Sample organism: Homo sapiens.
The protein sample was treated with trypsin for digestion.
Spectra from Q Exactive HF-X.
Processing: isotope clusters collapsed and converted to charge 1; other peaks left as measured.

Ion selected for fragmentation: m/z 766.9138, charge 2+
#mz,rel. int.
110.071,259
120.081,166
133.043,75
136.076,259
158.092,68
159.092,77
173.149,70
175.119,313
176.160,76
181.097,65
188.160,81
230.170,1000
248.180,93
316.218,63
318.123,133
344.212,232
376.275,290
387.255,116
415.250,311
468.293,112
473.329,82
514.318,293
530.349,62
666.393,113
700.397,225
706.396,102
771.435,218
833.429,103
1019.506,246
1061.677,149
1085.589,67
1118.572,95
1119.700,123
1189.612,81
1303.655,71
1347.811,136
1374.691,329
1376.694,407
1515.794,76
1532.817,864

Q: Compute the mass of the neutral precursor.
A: 1531.813 Da. Working: subtract the proton mass 1.00728 from the m/z, then multiply by 2.

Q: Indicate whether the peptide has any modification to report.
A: Yes, this peptide carries a TMT 6/10/11-plex tag on the N-terminus and carbamidomethylation on C10.

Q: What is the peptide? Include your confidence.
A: (tmt)-NAVWALSNLC(cam)R
Match confidence: secure, 99%

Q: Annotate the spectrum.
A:
m/z 175.119: y1
m/z 833.429: y7
m/z 1019.506: y8
m/z 1118.572: y9
m/z 1189.612: y10
m/z 344.212: b1
m/z 415.250: b2
m/z 514.318: b3
m/z 700.397: b4
m/z 771.435: b5
m/z 1085.589: b8
m/z 158.092: y1-NH3
m/z 318.123: y2-NH3
m/z 316.218: a1
m/z 387.255: a2
m/z 1532.817: precursor
m/z 133.043: imm. C(cam)
m/z 159.092: imm. W
m/z 230.170: whole tag

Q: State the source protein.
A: Importin subunit alpha-5 (KPNA1, P52294), residues 231 to 241 (not unique: other genes encoding it, 2).

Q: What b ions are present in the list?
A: b1, b2, b3, b4, b5 and b8.

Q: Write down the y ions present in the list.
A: y1, y7, y8, y9 and y10.

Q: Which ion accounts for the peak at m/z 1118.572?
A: m/z 1118.572 is due to y9, that is, the last 9 residues (VWALSNLCR), charge 1+.